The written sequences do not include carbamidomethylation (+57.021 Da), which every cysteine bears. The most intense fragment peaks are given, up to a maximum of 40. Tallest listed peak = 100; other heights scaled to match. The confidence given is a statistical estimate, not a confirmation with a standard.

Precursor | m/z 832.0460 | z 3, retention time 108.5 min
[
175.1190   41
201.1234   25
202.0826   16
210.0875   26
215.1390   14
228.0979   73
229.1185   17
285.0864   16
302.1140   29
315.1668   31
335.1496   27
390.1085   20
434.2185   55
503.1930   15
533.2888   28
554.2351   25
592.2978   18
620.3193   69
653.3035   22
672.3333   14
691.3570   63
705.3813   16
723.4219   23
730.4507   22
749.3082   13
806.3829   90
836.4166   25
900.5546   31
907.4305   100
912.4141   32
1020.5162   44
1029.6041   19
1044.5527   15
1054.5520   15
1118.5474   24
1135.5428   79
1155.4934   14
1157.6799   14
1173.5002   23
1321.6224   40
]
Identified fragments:
175.1190  y1 +R
335.1496  y2 +C
434.2185  y3 +V
533.2888  y4 +V
620.3193  y5 +S
691.3570  y6 +A
806.3829  y7 +D
907.4305  y8 +T
1020.5162  y9 +L
1135.5428  y10 +D
1321.6224  y11 +W
912.4141  y15^2+
228.0979  b2 +[+42.0106]-GQ
1173.5002  b10
210.0875  b2-H2O
554.2351  b5-H2O
653.3035  b6-H2O
1155.4934  b10-H2O
201.1234  int. TV
215.1390  int. LT
229.1185  int. DL
302.1140  int. WD
390.1085  int. CDN
503.1930  int. CDNL
Hits:
  [+42.0106]-GQWGTVCDNLWDLTDASVVCR (possible)

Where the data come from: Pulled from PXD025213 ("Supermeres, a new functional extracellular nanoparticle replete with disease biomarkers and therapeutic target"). The biological material was derived from Homo sapiens. Proteins were proteolysed with trypsin. Note that the data were acquired on Q Exactive Plus with HCD fragmentation.